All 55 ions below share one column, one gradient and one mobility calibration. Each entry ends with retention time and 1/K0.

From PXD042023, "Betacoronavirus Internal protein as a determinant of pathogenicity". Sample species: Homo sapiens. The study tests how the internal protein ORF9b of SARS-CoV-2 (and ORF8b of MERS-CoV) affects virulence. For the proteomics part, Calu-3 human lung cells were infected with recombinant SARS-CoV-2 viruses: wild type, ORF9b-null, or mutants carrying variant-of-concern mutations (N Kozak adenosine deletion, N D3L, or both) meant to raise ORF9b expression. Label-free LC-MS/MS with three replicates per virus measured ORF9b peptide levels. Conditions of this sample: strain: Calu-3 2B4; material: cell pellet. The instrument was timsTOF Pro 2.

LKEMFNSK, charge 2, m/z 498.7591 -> 1/K0 0.847, RT 13.5 min
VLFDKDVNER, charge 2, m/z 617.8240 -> 1/K0 0.963, RT 20.8 min
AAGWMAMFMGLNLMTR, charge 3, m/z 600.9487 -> 1/K0 0.906, RT 56.8 min
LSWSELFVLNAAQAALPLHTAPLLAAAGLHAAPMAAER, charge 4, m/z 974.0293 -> 1/K0 1.213, RT 56.3 min
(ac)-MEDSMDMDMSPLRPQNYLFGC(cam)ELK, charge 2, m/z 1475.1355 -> 1/K0 1.422, RT 52.7 min
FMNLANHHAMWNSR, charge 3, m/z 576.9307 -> 1/K0 0.916, RT 25.9 min
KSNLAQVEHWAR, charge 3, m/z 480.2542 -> 1/K0 0.797, RT 19.0 min
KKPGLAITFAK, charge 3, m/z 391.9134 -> 1/K0 0.745, RT 19.7 min
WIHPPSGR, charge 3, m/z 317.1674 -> 1/K0 0.714, RT 15.5 min
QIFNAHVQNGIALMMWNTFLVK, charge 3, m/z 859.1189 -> 1/K0 1.105, RT 53.4 min
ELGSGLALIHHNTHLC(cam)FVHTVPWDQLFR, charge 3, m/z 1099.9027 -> 1/K0 1.198, RT 46.0 min
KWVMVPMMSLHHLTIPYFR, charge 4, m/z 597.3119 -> 1/K0 0.922, RT 46.2 min
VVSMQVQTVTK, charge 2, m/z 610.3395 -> 1/K0 0.921, RT 23.7 min
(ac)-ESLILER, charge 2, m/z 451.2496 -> 1/K0 0.812, RT 17.1 min
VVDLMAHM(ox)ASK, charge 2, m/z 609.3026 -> 1/K0 0.933, RT 17.8 min
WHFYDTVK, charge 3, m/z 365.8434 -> 1/K0 0.732, RT 27.7 min
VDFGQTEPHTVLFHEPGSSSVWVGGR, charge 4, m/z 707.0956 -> 1/K0 0.994, RT 39.8 min
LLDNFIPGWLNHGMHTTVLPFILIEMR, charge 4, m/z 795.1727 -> 1/K0 0.995, RT 56.7 min
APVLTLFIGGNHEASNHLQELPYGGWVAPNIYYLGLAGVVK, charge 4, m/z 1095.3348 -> 1/K0 1.201, RT 54.5 min
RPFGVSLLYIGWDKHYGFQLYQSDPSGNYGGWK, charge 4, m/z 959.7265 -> 1/K0 1.063, RT 48.7 min
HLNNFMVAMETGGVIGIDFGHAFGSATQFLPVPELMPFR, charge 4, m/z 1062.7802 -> 1/K0 1.036, RT 58.4 min
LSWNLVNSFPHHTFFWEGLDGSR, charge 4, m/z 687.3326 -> 1/K0 0.926, RT 50.0 min
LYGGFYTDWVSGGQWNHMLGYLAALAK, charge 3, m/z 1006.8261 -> 1/K0 1.069, RT 56.8 min
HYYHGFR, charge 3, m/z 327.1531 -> 1/K0 0.694, RT 8.0 min
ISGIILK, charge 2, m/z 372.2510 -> 1/K0 0.732, RT 11.9 min
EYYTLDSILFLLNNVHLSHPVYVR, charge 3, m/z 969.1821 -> 1/K0 1.157, RT 54.7 min
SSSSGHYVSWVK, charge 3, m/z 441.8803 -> 1/K0 0.776, RT 19.4 min
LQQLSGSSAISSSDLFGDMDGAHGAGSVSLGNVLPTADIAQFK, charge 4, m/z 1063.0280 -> 1/K0 1.196, RT 51.9 min
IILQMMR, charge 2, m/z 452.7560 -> 1/K0 0.810, RT 33.9 min
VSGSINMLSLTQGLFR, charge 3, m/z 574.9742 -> 1/K0 0.891, RT 52.0 min
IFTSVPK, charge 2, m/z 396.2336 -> 1/K0 0.750, RT 21.3 min
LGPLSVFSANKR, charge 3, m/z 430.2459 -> 1/K0 0.775, RT 32.6 min
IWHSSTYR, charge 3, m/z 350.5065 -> 1/K0 0.690, RT 11.9 min
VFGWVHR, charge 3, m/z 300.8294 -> 1/K0 0.681, RT 23.0 min
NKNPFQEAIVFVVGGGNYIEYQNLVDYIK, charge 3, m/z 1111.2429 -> 1/K0 1.108, RT 56.1 min
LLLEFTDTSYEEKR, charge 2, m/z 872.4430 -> 1/K0 1.153, RT 37.6 min
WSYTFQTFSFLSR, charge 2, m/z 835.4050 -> 1/K0 1.098, RT 50.6 min
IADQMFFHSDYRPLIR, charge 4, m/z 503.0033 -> 1/K0 0.845, RT 38.7 min
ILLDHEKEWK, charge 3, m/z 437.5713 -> 1/K0 0.787, RT 21.0 min
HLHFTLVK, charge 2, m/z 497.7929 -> 1/K0 0.861, RT 19.9 min
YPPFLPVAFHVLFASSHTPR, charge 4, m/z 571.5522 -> 1/K0 0.867, RT 51.0 min
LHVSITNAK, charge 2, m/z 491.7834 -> 1/K0 0.845, RT 15.5 min
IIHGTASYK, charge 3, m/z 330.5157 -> 1/K0 0.710, RT 9.5 min
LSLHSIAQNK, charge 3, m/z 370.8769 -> 1/K0 0.711, RT 18.6 min
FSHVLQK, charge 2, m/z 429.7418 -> 1/K0 0.785, RT 10.4 min
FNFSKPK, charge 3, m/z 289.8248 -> 1/K0 0.680, RT 14.8 min
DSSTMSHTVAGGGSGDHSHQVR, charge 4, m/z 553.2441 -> 1/K0 0.829, RT 10.7 min
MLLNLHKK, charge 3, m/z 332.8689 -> 1/K0 0.674, RT 13.5 min
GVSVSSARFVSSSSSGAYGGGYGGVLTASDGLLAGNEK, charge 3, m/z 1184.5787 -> 1/K0 1.390, RT 42.9 min
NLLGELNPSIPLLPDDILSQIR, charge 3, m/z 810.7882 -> 1/K0 0.961, RT 57.5 min
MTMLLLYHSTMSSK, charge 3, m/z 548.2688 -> 1/K0 0.873, RT 38.1 min
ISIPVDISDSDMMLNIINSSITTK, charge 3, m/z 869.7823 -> 1/K0 1.085, RT 55.8 min
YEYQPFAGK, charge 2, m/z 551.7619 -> 1/K0 0.863, RT 25.6 min
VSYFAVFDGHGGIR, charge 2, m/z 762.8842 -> 1/K0 1.077, RT 39.0 min
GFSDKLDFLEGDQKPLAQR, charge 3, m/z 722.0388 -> 1/K0 0.952, RT 38.1 min